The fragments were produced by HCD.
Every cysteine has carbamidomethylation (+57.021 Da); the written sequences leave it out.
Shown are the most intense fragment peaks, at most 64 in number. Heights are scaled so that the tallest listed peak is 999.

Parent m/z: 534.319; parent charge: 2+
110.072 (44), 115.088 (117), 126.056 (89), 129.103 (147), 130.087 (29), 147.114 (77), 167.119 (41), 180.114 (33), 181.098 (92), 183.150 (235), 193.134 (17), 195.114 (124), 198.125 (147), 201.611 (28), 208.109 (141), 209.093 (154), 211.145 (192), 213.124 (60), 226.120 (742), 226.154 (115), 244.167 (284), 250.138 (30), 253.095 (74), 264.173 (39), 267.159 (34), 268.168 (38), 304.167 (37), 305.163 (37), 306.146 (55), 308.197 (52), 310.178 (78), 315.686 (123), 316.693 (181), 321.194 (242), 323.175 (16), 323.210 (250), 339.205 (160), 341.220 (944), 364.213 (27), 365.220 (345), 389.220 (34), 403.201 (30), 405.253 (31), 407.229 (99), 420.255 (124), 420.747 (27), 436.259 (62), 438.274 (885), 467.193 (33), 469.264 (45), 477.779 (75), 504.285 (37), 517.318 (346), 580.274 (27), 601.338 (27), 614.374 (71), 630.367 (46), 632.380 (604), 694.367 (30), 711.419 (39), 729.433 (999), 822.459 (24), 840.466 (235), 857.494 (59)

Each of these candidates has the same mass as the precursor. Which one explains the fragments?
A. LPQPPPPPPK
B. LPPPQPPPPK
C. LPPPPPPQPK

Option A, LPQPPPPPPK.

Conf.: secure
Ion assignments: 129.103 y1-H2O | 130.087 y1-NH3 | 147.114 y1 | 167.119 int. PP-CO | 183.150 a2 | 193.134 b2-H2O | 195.114 int. PP | 198.125 int. PQ-CO | 211.145 b2 | 226.120 int. PQ | 244.167 y2 | 268.168 y5(2+) | 316.693 y6(2+) | 321.194 b3-H2O | 323.175 int. PQP | 323.210 y3-H2O | 339.205 b3 | 341.220 y3 | 365.220 y7(2+) | 389.220 int. PPPP | 436.259 b4 | 438.274 y4 | 469.264 y9-NH3(2+) | 477.779 y9(2+) | 630.367 b6 | 632.380 y6 | 729.433 y7 | 840.466 y8-NH3 | 857.494 y8